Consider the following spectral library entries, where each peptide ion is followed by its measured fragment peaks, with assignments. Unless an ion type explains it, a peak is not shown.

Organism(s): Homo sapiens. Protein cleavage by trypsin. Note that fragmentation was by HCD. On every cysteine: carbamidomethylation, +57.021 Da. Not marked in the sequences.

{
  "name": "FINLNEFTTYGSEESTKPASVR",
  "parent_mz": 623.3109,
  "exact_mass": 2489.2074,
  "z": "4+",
  "mass": [1247.628, 1190.601, 1103.575, 992.964, 974.530, 880.929, 880.432, 878.448, 871.432, 861.418, 845.488, 806.897, 758.456, 756.372, 747.369, 731.374, 714.346, 705.848, 697.335, 696.846, 657.406, 615.312, 602.336, 595.806, 552.291, 529.311, 488.284, 487.770, 471.222, 470.903, 432.259, 423.246, 391.161, 375.203, 361.221, 357.177, 342.178, 265.119, 261.161, 249.124, 244.093, 237.124, 233.166, 228.135, 203.103, 200.140, 175.120, 136.076, 120.081],
  "ab": [12, 5, 6, 6, 19, 6, 4, 5, 7, 6, 28, 24, 15, 42, 8, 27, 10, 70, 8, 5, 18, 10, 6, 23, 8, 98, 8, 11, 11, 4, 5, 7, 10, 23, 4, 5, 5, 5, 20, 4, 10, 21, 76, 20, 5, 20, 10, 54, 100],
  "label": ["y12", "y11", "y10", "y18-H2O^2", "y9", "y16^2+i", "y16^2", "b7", "y16-H2O^2", "b7-NH3", "y8", "y15^2", "y7", "y14^2", "y14-H2O^2", "b6", "b6-NH3", "y13^2", "y13-NH3^2", "y13-H2O^2", "y6", "y12-H2O^2", "b5", "y11^2", "y10^2", "y5", "b4", "y9^2", "int NLNE", "y13^3", "y4", "y8^2", "int NEF", "b3", "y3", "int LNE", "int NLN", "int TY", "b2", "int FT", "int NE", "int TY-CO", "a2", "int IN", "int TT", "int IN-CO", "y1", "immonium Y", "immonium F"]
}
ID confidence: 0.99